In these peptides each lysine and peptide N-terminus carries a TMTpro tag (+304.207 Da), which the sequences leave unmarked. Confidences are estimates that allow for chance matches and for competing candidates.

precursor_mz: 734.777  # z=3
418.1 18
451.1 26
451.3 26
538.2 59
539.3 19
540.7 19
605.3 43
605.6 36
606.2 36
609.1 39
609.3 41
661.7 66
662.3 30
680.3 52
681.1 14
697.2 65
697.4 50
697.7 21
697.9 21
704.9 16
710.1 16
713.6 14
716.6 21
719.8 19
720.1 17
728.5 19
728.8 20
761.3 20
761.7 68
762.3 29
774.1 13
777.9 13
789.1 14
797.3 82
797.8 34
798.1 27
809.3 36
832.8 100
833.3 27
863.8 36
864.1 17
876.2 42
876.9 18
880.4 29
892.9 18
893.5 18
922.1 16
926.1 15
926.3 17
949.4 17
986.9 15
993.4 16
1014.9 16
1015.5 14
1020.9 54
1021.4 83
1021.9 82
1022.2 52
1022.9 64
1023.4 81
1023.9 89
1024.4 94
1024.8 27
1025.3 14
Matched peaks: y1 (451.3), y2 (538.2), y3 (609.3), y4 (680.3), y5 (809.3), y6 (880.4), y7 (993.4), y9^2 (777.9), y11^2 (892.9), b1 (418.1), b5^2 (605.3), b6^2 (661.7), b7^2 (697.2), b8^2 (762.3), b9^2 (797.3), b10^2 (832.8), b11^2 (876.9), prec-H2O^3 (728.8), y2 13C (539.3)
Possible sequences:
  LTEKELAEAASK (confidence 0.99)
Modified residues: only the fixed ones; Formula: C79[13C]21H171N17[15N]6O30; Bonds covered: 9 of 11; Precursor neutral mass: 2201.309 Da

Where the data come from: The sample is from Homo sapiens. Conditions of this sample: material: pluripotent stem cell chromatin; extract: anti-PCGF3+5 chromatin immunoprecipitation (RIME). The digestion used trypsin. Fragment spectra were generated by CID and measured on Orbitrap Fusion Lumos. MS2 resolution: low (0.5 m/z tolerance).